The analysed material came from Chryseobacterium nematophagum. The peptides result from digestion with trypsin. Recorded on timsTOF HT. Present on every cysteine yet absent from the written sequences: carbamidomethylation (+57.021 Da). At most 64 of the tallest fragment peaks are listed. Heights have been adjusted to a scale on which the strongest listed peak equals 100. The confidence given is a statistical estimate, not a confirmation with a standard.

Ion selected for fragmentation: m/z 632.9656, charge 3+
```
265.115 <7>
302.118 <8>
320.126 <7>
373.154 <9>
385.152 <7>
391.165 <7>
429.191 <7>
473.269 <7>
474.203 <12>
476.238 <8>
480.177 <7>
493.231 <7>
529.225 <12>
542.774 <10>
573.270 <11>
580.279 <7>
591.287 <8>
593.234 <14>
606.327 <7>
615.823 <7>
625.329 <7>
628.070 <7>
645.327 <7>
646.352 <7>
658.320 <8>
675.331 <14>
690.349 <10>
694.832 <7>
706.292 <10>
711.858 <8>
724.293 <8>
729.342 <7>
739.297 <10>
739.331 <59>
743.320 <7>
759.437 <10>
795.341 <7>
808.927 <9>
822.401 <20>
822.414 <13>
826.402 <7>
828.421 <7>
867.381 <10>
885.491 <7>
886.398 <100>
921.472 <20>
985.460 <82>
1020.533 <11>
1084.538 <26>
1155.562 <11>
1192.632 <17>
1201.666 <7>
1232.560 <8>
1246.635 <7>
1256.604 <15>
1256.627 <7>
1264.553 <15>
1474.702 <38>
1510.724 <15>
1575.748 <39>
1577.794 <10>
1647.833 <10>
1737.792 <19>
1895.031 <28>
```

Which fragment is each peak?
int(DM[Oxidation]K): 391.17
y8^2+: 493.23
y9^2+: 542.77
y6-64: 675.33
b7-18: 724.29
y13-17^2+: 729.34
y6: 739.33
b8-18: 795.34
y7-64: 822.40
b16-17^2+: 867.38
y7: 886.40
y8-64: 921.47
y8: 985.46
y9-64: 1020.53
y9: 1084.54
y10: 1155.56
y11-64: 1192.63
y11: 1256.63
y13: 1474.70
y14: 1575.75

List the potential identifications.
* ASYTSMTAVVFSDDM[Oxidation]KK | secure

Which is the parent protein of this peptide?
Uncharacterized protein (D1631_12625, A0A3M7TJ80), residues 62 to 78 (shared; other genes: 1).

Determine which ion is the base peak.
That peak, m/z 886.398, is y7: the last 7 residues (FSDDMKK), charge 1+.